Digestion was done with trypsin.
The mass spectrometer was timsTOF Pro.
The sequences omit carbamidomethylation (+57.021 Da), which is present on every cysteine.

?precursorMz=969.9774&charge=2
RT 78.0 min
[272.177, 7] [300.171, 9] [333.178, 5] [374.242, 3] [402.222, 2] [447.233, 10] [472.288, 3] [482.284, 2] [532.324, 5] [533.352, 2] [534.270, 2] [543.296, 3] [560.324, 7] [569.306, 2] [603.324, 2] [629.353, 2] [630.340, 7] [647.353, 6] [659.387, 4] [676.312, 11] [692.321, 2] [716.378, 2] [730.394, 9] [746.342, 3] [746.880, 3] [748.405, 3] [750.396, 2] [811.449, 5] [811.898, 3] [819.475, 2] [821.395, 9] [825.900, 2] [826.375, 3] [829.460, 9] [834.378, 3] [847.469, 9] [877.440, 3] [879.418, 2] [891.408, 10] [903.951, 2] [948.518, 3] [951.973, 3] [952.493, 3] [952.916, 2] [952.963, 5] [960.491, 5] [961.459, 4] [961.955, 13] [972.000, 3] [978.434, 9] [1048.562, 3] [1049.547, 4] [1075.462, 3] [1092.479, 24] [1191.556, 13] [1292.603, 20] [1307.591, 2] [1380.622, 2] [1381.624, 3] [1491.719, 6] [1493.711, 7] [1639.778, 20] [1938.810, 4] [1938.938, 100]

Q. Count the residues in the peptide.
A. 18 residues in total.

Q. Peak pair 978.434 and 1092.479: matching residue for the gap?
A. The gap is 114.045, which matches asparagine (N), residue mass 114.043.

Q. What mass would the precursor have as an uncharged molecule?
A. Mass (neutral) 1937.940 Da, computed as (m/z − 1.00728) × 2.

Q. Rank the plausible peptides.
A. WLFLSTVNSGSAEDVADK [99%]

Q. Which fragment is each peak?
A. a2 at 272.177 | b2 at 300.171 | y3 at 333.178 | int(LFL) at 374.242 | b3 at 447.233 | a4 at 532.324 | b4 at 560.324 | b5-H2O at 629.353 | b5 at 647.353 | y6 at 676.312 | b6-H2O at 730.394 | b6 at 748.405 | a7 at 819.475 | b7-H2O at 829.460 | y8 at 834.378 | b7 at 847.469 | y9 at 891.408 | p-NH3²⁺ at 961.459 | y10 at 978.434 | b9 at 1048.562 | y11-NH3 at 1075.462 | y11 at 1092.479 | y12 at 1191.556 | y13 at 1292.603 | y16 at 1639.778 | p at 1938.938

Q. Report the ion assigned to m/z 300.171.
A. For m/z 300.171, the assignment is b2: the first 2 residues (WL), charge 1+.